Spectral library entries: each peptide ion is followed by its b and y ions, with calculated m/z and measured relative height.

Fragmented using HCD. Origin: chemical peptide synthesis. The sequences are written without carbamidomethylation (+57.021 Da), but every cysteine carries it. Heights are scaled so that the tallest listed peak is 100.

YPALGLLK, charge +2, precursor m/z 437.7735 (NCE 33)
147.113 23 y1
260.197 19 y2
261.123 8 b2
332.160 3 b3
356.242 100 y7^2+
373.281 4 y3
430.302 21 y4
502.266 2 b5
543.386 36 y5
614.424 68 y6
711.476 53 y7

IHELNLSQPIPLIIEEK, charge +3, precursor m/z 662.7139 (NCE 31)
147.113 3 y1
251.150 7 b2
276.155 4 y2
304.164 3 b5^2+
360.706 5 b6^2+
380.193 10 b3
404.222 5 b7^2+
405.198 4 y3
421.255 17 y7^2+
468.251 2 b8^2+
493.277 7 b4
516.777 6 b9^2+
518.282 11 y4
526.324 1 y9^2+
607.320 28 b5
631.366 10 y5
720.404 26 b6
744.450 4 y6
807.436 7 b7
841.503 100 y7
935.495 31 b8
954.587 4 y8
1051.640 37 y9
1145.631 2 b10

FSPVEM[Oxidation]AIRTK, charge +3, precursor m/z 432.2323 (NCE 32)
147.113 21 y1
235.108 41 b2
248.160 9 y2
368.213 8 y6^2+
404.262 28 y3
432.734 28 y7^2+
482.268 33 y8^2+
517.346 22 y4
530.795 100 y9^2+
574.311 16 y10^2+
588.383 33 y5
735.418 28 y6
864.461 64 y7
963.529 18 y8

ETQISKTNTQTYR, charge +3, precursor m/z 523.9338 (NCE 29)
175.119 3 y1
231.098 6 b2
334.672 4 y5^2+
338.182 4 y2
359.156 4 b3
439.230 24 y3
506.265 26 y8^2+
549.781 100 y9^2+
567.289 14 y4
606.323 58 y10^2+
668.336 9 y5
670.352 23 y11^2+
720.876 3 y12^2+
782.379 7 y6
883.427 16 y7
1098.554 2 y9

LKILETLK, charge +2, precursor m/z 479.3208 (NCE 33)
147.113 15 y1
242.186 21 b2
260.197 9 y2
355.270 10 b3
361.245 17 y3
422.779 24 y7^2+
490.287 13 y4
603.371 41 y5
698.445 8 b6
716.455 100 y6
844.550 14 y7

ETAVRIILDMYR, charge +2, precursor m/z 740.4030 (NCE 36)
175.119 43 y1
231.098 2 b2
302.135 12 b3
338.182 5 y2
469.223 99 y3
557.304 12 b5
584.250 12 y4
625.358 5 y10^2+
670.388 2 b6
675.882 31 y11^2+
697.334 14 y5
783.472 7 b7
810.418 28 y6
896.556 6 b8
923.502 31 y7
1011.583 100 b9
1142.624 14 b10
1305.687 7 b11

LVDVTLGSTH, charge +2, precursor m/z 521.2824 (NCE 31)
156.077 36 y1
213.160 48 b2
257.124 23 y2
328.187 48 b3
344.156 13 y3
401.178 39 y4
514.262 25 y5
615.310 52 y6
714.378 26 y7
829.405 100 y8
928.473 19 y9

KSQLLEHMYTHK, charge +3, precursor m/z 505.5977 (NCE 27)
147.113 12 y1
216.134 2 b2
284.172 5 y2
340.165 2 y5^2+
344.193 1 b3
385.219 5 y3
408.695 15 y6^2+
418.735 22 b7^2+
457.277 2 b4
473.216 3 y7^2+
484.255 5 b8^2+
529.758 5 y8^2+
548.283 15 y4
565.787 2 b9^2+
570.361 4 b5
586.300 10 y9^2+
616.311 3 b10^2+
650.329 7 y10^2+
679.323 22 y5
684.840 33 b11^2+
693.845 100 y11^2+
699.404 10 b6
816.382 7 y6
836.462 5 b7
945.425 7 y7
967.503 1 b8
1058.509 4 y8
1130.566 2 b9
1171.593 3 y9
1231.614 4 b10

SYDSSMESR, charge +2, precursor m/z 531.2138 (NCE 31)
175.119 6 y1
251.103 19 b2
262.151 11 y2
366.130 9 b3
391.194 6 y3
522.234 9 y4
609.266 16 y5
696.298 45 y6
811.325 100 y7
974.388 1 y8

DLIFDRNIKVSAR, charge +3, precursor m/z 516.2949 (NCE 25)
175.119 2 y1
229.118 32 b2
280.679 4 y5^2+
333.188 6 y3
337.221 3 y6^2+
342.202 11 b3
432.257 26 y4
437.725 1 b7^2+
472.293 30 y8^2+
489.271 1 b4
529.807 14 y9^2+
560.352 13 y5
603.341 100 y10^2+
607.848 3 b10^2+
651.364 8 b11^2+
659.883 80 y11^2+
760.399 1 b6
874.442 5 b7
987.526 5 b8

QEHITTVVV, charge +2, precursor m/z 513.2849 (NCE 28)
118.086 36 y1
217.155 58 y2
355.677 4 b6^2+
395.167 7 b3
405.211 9 b7^2+
454.745 9 b8^2+
508.251 11 b4
609.299 8 b5
710.347 33 b6
809.415 100 b7
908.484 31 b8